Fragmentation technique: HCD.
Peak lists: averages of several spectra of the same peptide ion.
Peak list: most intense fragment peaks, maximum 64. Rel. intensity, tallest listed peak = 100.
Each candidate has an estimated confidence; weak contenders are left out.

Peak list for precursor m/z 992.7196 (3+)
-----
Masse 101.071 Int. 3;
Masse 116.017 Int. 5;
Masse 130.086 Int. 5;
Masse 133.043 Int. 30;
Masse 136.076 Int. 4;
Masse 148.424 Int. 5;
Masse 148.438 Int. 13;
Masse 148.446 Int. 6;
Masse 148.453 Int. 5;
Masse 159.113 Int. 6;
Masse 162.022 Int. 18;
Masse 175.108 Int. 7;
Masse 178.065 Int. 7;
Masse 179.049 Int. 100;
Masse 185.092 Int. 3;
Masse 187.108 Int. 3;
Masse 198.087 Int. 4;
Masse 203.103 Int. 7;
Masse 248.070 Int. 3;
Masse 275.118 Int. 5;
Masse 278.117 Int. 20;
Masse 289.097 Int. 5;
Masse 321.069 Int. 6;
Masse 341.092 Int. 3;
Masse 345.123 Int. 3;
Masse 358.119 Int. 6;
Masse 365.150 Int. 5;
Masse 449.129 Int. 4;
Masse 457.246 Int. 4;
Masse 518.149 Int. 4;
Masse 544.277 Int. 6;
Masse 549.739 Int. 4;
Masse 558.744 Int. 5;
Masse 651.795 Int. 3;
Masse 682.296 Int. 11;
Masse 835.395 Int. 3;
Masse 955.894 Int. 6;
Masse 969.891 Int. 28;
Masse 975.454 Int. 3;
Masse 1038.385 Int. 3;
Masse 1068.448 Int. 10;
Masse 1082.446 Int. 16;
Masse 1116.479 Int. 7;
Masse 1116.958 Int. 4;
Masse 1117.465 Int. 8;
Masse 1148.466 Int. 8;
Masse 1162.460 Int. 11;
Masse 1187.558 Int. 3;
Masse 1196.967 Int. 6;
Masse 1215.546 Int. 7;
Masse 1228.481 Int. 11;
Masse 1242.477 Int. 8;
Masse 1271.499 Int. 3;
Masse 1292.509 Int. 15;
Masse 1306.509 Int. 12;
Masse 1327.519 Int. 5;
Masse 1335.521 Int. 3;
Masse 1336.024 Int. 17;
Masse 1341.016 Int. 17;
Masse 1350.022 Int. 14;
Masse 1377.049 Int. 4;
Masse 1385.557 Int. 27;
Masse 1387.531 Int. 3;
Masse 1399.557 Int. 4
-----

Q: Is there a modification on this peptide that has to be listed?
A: Yes, list carbamidomethylation on C3, carbamidomethylation on C12, carbamidomethylation on C13, carbamidomethylation on C14, carbamidomethylation on C18, carbamidomethylation on C19 and carbamidomethylation on C23.

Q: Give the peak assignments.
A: 101.07 = Q immonium, 133.04 = C(cam) immonium, 136.08 = Y immonium, 159.11 = internal SV-CO, 175.11 = a2, 179.05 = y1, 185.09 = b2-H2O, 187.11 = internal SV, 203.10 = b2, 248.07 = internal SC[Carbamidomethyl], 278.12 = y2, 289.10 = internal QC[Carbamidomethyl], 321.07 = internal C[Carbamidomethyl]C[Carbamidomethyl], 345.12 = b3-H2O, 365.15 = y3, 449.13 = internal QC[Carbamidomethyl]C[Carbamidomethyl], 549.74 = b9-H2O++, 558.74 = b9++, 651.80 = b11++, 682.30 = b5, 969.89 = b15++, 1038.39 = y8, 1082.45 = b17++, 1116.48 = b9, 1117.47 = b9 13C, 1162.46 = b18++, 1187.56 = a10, 1215.55 = b10, 1242.48 = b19++, 1306.51 = b20++, 1341.02 = b21-H2O++, 1350.02 = b21++, 1387.53 = y21++, 1399.56 = b22++

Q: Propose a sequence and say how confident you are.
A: TTC[Carbamidomethyl]YRPSYSVSC[Carbamidomethyl]C[Carbamidomethyl]C[Carbamidomethyl]RPQC[Carbamidomethyl]C[Carbamidomethyl]QSVC[Carbamidomethyl]
Estimated confidence: 99%

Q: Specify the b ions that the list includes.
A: b2, b5, b9, b10, b11, b15, b17, b18, b19, b20, b21 and b22.